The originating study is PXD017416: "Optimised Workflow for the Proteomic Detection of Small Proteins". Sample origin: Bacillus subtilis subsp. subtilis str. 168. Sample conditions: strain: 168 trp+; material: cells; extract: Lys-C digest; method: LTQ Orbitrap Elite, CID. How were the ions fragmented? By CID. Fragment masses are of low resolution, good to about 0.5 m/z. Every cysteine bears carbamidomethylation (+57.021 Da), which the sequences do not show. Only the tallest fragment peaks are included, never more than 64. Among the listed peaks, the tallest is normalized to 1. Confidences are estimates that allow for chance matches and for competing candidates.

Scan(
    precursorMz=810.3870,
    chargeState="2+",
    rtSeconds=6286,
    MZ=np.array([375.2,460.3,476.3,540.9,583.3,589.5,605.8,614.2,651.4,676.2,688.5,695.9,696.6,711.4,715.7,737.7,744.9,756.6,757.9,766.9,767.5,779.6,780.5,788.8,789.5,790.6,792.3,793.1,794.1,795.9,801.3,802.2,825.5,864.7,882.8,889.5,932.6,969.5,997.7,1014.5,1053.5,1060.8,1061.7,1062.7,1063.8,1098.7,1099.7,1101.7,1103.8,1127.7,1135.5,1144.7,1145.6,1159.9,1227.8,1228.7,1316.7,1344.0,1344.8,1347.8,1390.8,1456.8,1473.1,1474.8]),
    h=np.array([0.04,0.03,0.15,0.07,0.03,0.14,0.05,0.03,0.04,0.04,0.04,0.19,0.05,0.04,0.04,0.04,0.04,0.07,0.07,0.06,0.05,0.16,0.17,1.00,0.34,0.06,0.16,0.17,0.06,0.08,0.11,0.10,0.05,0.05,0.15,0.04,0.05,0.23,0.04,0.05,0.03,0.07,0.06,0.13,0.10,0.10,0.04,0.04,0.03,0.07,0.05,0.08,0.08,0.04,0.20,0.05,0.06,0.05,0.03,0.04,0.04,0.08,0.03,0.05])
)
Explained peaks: {"476.3": "y4", "589.5": "y5 +I", "688.5": "y6 +V", "825.5": "y7 +H", "882.8": "y8 +G", "969.5": "y9 +S", "1098.7": "y10 +E", "1227.8": "y11 +E", "1390.8": "y12 +Y", "695.9": "y12++", "651.4": "b4", "932.6": "b7 +SGH", "1144.7": "b9 +VI", "864.7": "y8-H2O", "801.3": "precursor-H2O++", "1099.7": "y10 M+1", "1228.7": "y11 M+1"}
Interpretation: (carb)-WYEESGHVITLDK [highly likely]
Modifications: carbamylation on the N-terminus
Elemental formula: C73H106N18O24
Calculated mass: 1618.7627 Da
Mass error: -2.0 ppm
Backbone bonds with an ion: 9 of 12
Protein match: Carboxylesterase (est, O32232)
Species: Bacillus subtilis